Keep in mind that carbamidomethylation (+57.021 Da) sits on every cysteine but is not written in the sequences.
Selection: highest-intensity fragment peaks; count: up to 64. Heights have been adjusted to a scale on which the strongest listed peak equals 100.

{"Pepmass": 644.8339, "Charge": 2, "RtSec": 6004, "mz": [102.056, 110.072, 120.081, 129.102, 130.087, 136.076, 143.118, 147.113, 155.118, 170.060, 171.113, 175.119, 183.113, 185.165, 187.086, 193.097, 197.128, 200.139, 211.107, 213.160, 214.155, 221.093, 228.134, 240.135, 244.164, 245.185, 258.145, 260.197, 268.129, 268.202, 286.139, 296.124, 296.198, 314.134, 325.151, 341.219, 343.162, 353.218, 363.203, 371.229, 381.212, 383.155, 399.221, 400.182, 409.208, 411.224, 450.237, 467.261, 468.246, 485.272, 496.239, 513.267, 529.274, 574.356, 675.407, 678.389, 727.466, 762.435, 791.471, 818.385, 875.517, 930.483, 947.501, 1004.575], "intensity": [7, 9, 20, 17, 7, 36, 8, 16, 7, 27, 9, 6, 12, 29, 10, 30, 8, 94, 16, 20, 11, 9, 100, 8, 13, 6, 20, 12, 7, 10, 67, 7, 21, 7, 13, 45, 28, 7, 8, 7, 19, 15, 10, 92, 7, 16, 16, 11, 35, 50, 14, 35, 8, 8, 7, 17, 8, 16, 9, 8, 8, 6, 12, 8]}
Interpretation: GYGGYIASM[Oxidation]ILK (prob. 0.90)
PTMs: oxidation on M9 | Molecular formula: C59H93N13O17S | Calculated monoisotopic mass: 1287.6533 Da | Mass error: -0.0 ppm | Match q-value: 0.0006 | Taxon: Mus musculus | Neutral mass: 1287.653 Da
Peak annotations: 129.102 [y1-H2O], 130.087 [y1-NH3], 136.076 [Y immonium], 147.113 [y1], 193.097 [a2], 221.093 [b2], 260.197 [y2], 678.389 [y6], 791.471 [y7], 1004.575 [y10-CH4SO]
Further peaks fit a co-eluting peptide: VLEPMPSTAEISTSGAVLK (3+), giving 213.160 [b2], 574.356 [y6], 675.407 [y7], 762.435 [y8], 875.517 [y9]

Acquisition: Origin (species): Mus musculus. Sample conditions: genotype: wild type; material: forebrain; extract: integral membrane fraction (carbonate-extracted); time: adult. Enzymatic digestion was performed using trypsin.